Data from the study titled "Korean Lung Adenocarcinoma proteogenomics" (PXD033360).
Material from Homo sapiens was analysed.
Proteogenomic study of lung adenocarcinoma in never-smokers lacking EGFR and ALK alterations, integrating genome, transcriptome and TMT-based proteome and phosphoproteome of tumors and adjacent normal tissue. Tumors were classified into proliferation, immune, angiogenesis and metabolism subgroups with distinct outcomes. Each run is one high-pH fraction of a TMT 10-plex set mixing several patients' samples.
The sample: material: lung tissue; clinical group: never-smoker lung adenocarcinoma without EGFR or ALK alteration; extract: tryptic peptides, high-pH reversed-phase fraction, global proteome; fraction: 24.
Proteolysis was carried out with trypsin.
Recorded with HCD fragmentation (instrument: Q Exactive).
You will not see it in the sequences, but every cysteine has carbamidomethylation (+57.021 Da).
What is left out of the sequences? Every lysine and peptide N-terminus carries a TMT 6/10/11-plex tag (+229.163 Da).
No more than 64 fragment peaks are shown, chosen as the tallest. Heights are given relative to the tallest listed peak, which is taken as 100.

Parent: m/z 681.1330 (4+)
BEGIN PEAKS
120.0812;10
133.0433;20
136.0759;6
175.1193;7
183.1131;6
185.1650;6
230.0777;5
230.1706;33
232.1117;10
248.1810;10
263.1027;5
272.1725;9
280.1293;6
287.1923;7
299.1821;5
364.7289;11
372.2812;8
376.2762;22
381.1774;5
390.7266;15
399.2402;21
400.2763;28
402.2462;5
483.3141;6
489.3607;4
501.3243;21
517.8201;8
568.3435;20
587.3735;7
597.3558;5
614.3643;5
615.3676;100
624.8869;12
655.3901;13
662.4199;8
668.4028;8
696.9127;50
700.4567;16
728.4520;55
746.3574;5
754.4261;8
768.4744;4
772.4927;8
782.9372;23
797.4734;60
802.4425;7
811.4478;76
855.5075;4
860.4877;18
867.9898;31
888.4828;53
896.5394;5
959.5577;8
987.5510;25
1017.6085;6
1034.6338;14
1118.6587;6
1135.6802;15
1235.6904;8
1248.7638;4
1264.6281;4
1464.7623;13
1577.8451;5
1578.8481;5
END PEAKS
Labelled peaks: y1 376.2762, y7 1034.6338, y7^2 517.8201, y8 1135.6802, y8^2 568.3435, y9 1248.7638, y9^2 624.8869, y10^2 668.4028, y11^2 696.9127, y12^2 754.4261, y13^2 782.9372, y14^2 811.4478, y15^2 867.9898, b1 287.1923, b2 400.2763, b3 501.3243, b4 615.3676, b5 728.4520, b6 888.4828, b7 987.5510, y3-NH3 662.4199, y7-NH3 1017.6085, y8-NH3 1118.6587, y14-H2O^2 802.4425, b3-H2O 483.3141, b4-H2O 597.3558, a2 372.2812, a4 587.3735, a5 700.4567, a6 860.4877, a7 959.5577, int(GGD) 230.0777, Imm-F 120.0812, Imm-C(cam) 133.0433, tag ion 230.1706
Peptide matches:
- GITNLCVIGGDGSLTGANLFRK [very high]
Modifications: only the fixed ones | Theoretical neutral mass: 2720.5049 Da | Error: -0.7 ppm | Share of listed intensity explained: 73% | Cleavages seen: 16 of 21 | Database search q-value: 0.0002 | From protein: ATP-dependent 6-phosphofructokinase, platelet type (PFKP, Q01813) | Location: 118-139 | Protein's organism: Homo sapiens | Precursor neutral mass: 2720.503 Da | Stretches of unproven order: G16-R21